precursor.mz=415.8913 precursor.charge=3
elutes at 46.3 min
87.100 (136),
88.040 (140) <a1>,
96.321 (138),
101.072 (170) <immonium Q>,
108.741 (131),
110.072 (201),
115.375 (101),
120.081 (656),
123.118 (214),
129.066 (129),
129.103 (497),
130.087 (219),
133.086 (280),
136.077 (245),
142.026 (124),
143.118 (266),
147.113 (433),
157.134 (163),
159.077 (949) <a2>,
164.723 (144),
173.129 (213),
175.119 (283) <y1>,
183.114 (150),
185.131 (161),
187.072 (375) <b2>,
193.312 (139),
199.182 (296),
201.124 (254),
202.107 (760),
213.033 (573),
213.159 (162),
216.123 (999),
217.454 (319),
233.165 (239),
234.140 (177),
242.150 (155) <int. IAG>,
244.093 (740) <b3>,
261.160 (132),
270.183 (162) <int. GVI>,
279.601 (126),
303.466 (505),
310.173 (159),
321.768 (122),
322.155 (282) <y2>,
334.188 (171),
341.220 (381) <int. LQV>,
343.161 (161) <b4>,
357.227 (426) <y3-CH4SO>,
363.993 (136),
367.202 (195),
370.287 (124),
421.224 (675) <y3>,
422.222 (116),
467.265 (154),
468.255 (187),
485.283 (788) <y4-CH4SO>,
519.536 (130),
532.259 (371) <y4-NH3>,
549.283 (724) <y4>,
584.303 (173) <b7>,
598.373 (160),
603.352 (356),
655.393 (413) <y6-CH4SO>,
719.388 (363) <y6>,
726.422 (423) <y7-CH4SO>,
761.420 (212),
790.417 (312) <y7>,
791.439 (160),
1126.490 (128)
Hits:
1. DAGVIAGLQVM[+15.9949]R 0.99
Mods: oxidation on M11; Formula: C52H92N16O17S; Monoisotopic mass: 1244.6547 Da; Explained intensity: 42%; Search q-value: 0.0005; Protein match: Endoplasmic reticulum chaperone BiP (Hsc70-3, P29844); Position in protein: 186-197; Organism: Drosophila melanogaster; Precursor neutral mass: 1244.652 Da; Stretches of unproven order: D1-A2

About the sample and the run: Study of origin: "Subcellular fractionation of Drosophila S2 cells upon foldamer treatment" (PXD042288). The sample under study is from Drosophila melanogaster. Experimental condition: material: cultured cells; medium: Schneider's Drosophila medium; time: 48 h. Digestion: trypsin. Run on Q Exactive HF, fragmented with HCD.